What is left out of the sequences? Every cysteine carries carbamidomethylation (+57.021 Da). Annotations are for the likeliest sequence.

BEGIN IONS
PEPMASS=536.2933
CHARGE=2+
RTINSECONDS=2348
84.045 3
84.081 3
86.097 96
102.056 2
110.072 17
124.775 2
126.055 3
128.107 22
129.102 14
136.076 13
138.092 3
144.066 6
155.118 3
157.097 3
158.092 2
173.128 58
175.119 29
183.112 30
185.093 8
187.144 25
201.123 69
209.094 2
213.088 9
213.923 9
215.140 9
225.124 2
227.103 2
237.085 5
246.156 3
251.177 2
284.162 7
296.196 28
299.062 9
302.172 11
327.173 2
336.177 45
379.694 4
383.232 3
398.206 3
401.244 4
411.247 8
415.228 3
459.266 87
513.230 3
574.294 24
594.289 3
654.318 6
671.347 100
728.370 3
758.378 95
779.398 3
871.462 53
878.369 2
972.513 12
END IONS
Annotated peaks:
175.119	y1 +R
246.156	y2 +A
459.266	y5 +GGV
574.294	y6 +D
671.347	y7 +P
336.177	y7++
758.378	y8 +S
379.694	y8++
871.462	y9 +I
972.513	y10 +T
201.123	b2 +VT
401.244	b4 +IS
158.092	y1-NH3
654.318	y7-NH3
327.173	y7-H2O++
183.112	b2-H2O
296.196	b3-H2O
383.232	b4-H2O
173.128	a2
129.102	internal GV-CO
157.097	internal GV
185.093	internal SP
187.144	internal TI-CO
213.088	internal PD
215.140	internal TI
284.162	internal TIS-H2O
302.172	internal TIS
86.097	imm L/I
Interpretation: VTISPDGGVAR, very strong
Mods: none
Monoisotopic mass: 1070.5720 Da
Precursor error: +0.0 ppm
Intensity explained: 86%
Bond coverage: 8 of 10
From protein: Filamin-A (DPMN_032751, A0A9D4RKE0)
Position in protein: 532-542
Order not shown by the fragments: G7-V9

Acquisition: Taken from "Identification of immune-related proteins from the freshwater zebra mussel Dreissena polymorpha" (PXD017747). This sample is of Dreissena polymorpha origin. Digestion: trypsin. Data acquired on Q Exactive HF.